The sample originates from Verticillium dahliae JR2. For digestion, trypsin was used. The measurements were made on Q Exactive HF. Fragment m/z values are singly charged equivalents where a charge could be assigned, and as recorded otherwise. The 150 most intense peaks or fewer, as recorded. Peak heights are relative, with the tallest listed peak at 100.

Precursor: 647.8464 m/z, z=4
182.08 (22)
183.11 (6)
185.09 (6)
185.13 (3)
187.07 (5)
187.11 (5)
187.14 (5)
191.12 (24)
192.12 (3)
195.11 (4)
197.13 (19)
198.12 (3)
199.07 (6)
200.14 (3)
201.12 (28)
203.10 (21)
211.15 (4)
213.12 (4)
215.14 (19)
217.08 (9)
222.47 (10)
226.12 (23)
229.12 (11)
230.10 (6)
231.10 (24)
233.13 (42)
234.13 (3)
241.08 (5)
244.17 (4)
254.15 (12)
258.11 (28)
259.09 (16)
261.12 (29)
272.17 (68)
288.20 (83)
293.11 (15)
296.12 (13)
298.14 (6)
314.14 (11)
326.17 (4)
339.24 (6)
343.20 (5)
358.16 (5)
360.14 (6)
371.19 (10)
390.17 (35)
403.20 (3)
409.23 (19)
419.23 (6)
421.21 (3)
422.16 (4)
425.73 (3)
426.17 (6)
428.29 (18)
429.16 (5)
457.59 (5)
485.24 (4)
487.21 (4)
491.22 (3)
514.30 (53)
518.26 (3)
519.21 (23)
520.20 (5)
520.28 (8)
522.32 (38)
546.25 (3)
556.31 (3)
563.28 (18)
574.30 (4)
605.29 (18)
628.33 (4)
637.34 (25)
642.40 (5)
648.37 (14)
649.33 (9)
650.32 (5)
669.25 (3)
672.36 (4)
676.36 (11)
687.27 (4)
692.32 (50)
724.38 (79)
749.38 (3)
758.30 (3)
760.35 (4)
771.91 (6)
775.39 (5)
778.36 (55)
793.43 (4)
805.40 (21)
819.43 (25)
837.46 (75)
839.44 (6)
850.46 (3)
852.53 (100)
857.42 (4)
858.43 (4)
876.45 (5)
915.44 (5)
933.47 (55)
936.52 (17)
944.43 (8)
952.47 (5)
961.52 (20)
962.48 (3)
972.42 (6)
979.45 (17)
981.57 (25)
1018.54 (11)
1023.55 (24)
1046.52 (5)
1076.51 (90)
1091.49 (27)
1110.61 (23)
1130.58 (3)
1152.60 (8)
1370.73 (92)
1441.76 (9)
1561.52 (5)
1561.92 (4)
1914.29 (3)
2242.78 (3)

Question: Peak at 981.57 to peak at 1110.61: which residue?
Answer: A gap of 129.04 fits glutamate (E), residue mass 129.04.

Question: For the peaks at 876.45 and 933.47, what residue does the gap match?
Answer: Gap: 57.02 | Match: glycine (G) | Residue mass: 57.02

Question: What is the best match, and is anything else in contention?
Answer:
  AGEIKEFTGITAPYEEPLKPEIR (99%)

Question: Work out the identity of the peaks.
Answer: 852.53 y7, 1370.73 y11, 288.20 y2, 933.47 b9, 514.30 y4, 390.17 internal PYE, 258.11 b3, 637.34 y10^2, 981.57 y8, 1110.61 y9, 519.21 internal PYEE, 371.19 b4, 1441.76 y12, 419.23 internal FTGI, 339.24 internal PLK, 771.91 y13^2, 876.45 b8, 915.44 b9-H2O, 343.20 a4, 457.59 y11^3, 642.40 y5, 775.39 b7, 574.30 b11^2, 422.16 internal YEE, 858.43 b8-H2O, 628.33 b6, 1130.58 b11-NH3

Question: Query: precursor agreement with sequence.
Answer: The deviation from the calculated m/z of 647.8456 is +1.2 ppm.

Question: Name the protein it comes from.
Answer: Adenylyl-sulfate kinase (BJF96_g7564, A0A2J8BWN4), residues 157 to 179.

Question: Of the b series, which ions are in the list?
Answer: b3, b4, b6, b7, b8, b9 and b11.

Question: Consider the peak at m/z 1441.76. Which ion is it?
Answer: The ion observed at m/z 1441.76 is y12. It represents the last 12 residues (APYEEPLKPEIR), charge 1+.